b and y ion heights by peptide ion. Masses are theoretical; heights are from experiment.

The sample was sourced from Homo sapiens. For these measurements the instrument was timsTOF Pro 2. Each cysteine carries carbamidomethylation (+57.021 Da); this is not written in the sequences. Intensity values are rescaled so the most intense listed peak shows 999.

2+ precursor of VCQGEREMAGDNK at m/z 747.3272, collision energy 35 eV
1) 261.156; 962 y2
2) 504.241; 999 y5
3) 859.373; 370 b7
4) 990.413; 833 b8
5) 1061.450; 851 b9
6) 1233.499; 462 b11
7) 1234.548; 240 y11

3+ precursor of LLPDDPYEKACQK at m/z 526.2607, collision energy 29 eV
1) 382.192; 205 y6^2+
2) 435.202; 110 y3
3) 463.724; 184 y7^2+
4) 506.239; 331 y4
5) 512.250; 999 y8^2+
6) 569.763; 263 y9^2+
7) 627.277; 379 y10^2+
8) 634.334; 152 y5
9) 651.335; 137 b6
10) 675.803; 237 y11^2+
11) 763.377; 337 y6
12) 926.440; 210 y7
13) 1023.493; 352 y8
14) 1138.520; 179 y9
15) 1253.547; 221 y10

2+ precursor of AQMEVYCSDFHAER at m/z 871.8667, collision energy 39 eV
1) 200.103; 148 b2
2) 304.162; 331 y2
3) 331.143; 183 b3
4) 375.199; 520 y3
5) 460.186; 686 b4
6) 512.258; 307 y4
7) 559.254; 260 b5
8) 659.326; 272 y5
9) 722.318; 278 b6
10) 774.353; 307 y6
11) 861.385; 367 y7
12) 882.348; 171 b7
13) 1021.416; 426 y8
14) 1084.407; 201 b9
15) 1184.479; 999 y9
16) 1283.547; 538 y10
17) 1368.535; 236 b11
18) 1412.590; 290 y11
19) 1439.572; 431 b12
20) 1543.630; 189 y12
21) 1568.615; 130 b13

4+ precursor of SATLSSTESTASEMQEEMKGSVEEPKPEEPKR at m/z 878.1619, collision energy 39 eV
1) 260.124; 839 b3
2) 373.208; 739 b4
3) 400.267; 480 y3
4) 460.240; 480 b5
5) 490.780; 420 y8^2+
6) 529.309; 959 y4
7) 658.352; 939 y5
8) 669.357; 559 y11^2+
9) 741.383; 200 y13^2+
10) 980.552; 999 y8
11) 1036.479; 979 b11
12) 1064.023; 240 y18^2+
13) 1129.543; 200 y19^2+
14) 1237.581; 799 y21^2+
15) 1431.660; 839 y25^2+

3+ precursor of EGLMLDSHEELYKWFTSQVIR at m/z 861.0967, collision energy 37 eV
1) 602.362; 403 y5
2) 703.410; 456 y6
3) 1076.047; 193 y17^2+
4) 1141.567; 666 y18^2+
5) 1417.630; 999 b12

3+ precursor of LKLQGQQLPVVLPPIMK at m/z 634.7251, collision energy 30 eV
1) 488.290; 400 y4
2) 585.343; 599 y5
3) 668.409; 999 b6
4) 698.427; 418 y6
5) 797.495; 527 y7
6) 896.564; 400 y8
7) 993.617; 490 y9

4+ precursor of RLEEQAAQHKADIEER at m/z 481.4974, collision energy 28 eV
1) 270.192; 164 b2
2) 304.162; 246 y2
3) 399.235; 631 b3
4) 430.727; 264 y7^2+
5) 433.204; 277 y3
6) 499.257; 999 y8^2+
7) 528.278; 623 b4
8) 532.268; 99 b9^2+
9) 546.288; 584 y4
10) 598.805; 246 y10^2+
11) 634.323; 329 y11^2+
12) 656.336; 307 b5
13) 661.315; 221 y5
14) 727.373; 281 b6
15) 732.352; 355 y6
16) 798.410; 48 b7
17) 860.447; 112 y7
18) 926.469; 195 b8
19) 997.506; 177 y8

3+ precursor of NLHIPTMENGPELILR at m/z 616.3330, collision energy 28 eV
1) 288.203; 194 y2
2) 365.193; 999 b3
3) 370.737; 986 y6^2+
4) 399.248; 771 y7^2+
5) 401.287; 342 y3
6) 404.213; 335 b7^2+
7) 478.277; 791 b4
8) 514.371; 402 y4
9) 525.755; 67 b9^2+
10) 554.266; 550 b10^2+
11) 575.330; 154 b5
12) 643.414; 275 y5
13) 676.378; 442 b6
14) 685.361; 442 y12^2+
15) 740.466; 718 y6
16) 797.488; 382 y7
17) 807.418; 523 b7
18) 911.531; 309 y8
19) 936.461; 382 b8
20) 1040.573; 329 y9
21) 1050.504; 235 b9
22) 1107.525; 141 b10
23) 1446.705; 141 b13

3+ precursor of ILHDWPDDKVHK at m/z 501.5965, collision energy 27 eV
1) 256.171; 687 y4^2+
2) 284.172; 526 y2
3) 364.234; 344 b3
4) 383.240; 537 y3
5) 419.725; 559 y7^2+
6) 479.261; 935 b4
7) 511.335; 440 y4
8) 512.764; 999 y8^2+
9) 626.362; 763 y5
10) 638.807; 806 y10^2+
11) 665.341; 924 b5
12) 741.389; 107 y6
13) 838.442; 107 y7
14) 877.420; 494 b7
15) 992.447; 107 b8
16) 1024.521; 226 y8
17) 1139.548; 483 y9
18) 1219.611; 118 b10

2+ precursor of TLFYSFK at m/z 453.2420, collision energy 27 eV
1) 294.181; 568 y2
2) 381.213; 999 y3
3) 544.277; 931 y4
4) 691.345; 545 y5
5) 804.429; 976 y6

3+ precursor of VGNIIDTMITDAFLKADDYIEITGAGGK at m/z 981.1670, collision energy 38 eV
1) 271.140; 460 b3
2) 384.224; 390 b4
3) 497.308; 187 b5
4) 612.335; 492 b6
5) 775.907; 414 y15^2+
6) 844.423; 195 b8
7) 1049.014; 78 b19^2+
8) 1049.539; 554 y20^2+
9) 1058.555; 94 b10
10) 1165.583; 195 y22^2+
11) 1223.096; 304 y23^2+
12) 1277.143; 101 b23^2+
13) 1279.638; 203 y24^2+
14) 1305.654; 999 b24^2+

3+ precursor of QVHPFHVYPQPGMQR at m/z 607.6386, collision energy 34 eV
1) 365.193; 478 b3
2) 373.690; 718 b6^2+
3) 407.205; 619 y7^2+
4) 434.218; 605 y3
5) 491.239; 718 y4
6) 588.292; 999 y5
7) 606.801; 661 y10^2+
8) 609.314; 703 b5
9) 716.351; 732 y6
10) 746.373; 732 b6
11) 813.404; 844 y7
12) 976.467; 155 y8
13) 1075.535; 281 y9